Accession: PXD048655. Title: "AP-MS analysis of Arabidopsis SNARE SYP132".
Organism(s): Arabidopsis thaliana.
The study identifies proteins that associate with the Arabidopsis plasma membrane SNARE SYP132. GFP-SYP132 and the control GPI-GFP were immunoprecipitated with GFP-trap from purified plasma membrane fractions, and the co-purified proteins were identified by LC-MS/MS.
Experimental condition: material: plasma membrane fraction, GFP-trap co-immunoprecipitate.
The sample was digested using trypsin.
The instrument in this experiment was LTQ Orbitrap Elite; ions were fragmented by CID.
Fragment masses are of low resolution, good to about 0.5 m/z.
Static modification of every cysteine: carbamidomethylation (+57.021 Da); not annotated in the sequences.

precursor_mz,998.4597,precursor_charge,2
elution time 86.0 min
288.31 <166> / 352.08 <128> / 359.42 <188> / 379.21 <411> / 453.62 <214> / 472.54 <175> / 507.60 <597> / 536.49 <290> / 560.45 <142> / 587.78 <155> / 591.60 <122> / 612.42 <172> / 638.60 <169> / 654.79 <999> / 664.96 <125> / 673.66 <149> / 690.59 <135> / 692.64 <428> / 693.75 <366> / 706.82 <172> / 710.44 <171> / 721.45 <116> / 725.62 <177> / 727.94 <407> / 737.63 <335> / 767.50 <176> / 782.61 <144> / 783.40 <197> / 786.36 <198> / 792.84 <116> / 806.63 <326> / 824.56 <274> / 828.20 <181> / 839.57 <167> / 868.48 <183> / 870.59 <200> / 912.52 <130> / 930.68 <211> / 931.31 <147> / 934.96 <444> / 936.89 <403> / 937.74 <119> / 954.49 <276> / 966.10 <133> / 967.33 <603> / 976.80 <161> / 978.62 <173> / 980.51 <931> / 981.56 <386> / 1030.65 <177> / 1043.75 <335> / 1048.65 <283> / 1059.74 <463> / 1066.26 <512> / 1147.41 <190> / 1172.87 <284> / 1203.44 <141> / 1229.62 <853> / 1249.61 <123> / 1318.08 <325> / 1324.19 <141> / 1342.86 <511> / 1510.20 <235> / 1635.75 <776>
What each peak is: y4 (507.60), y5 (654.79), y6 (767.50), y7 (930.68), y8 (1059.74), y9 (1172.87), b7 (824.56), b10 (1229.62), b11 (1342.86), b7-H2O (806.63), b9-H2O (1048.65)
Likeliest peptide: DADM[Oxidation]FDLLEYIFGFQR, probability 90%
Modified residues: oxidation on M4 | Calculated monoisotopic mass: 1994.9084 Da | Precursor error: -1.8 ppm | Share of listed intensity explained: 27% | Cleavages seen: 6 of 15 | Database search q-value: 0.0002 | Residues the ladder does not order: D1-L7, G13-R16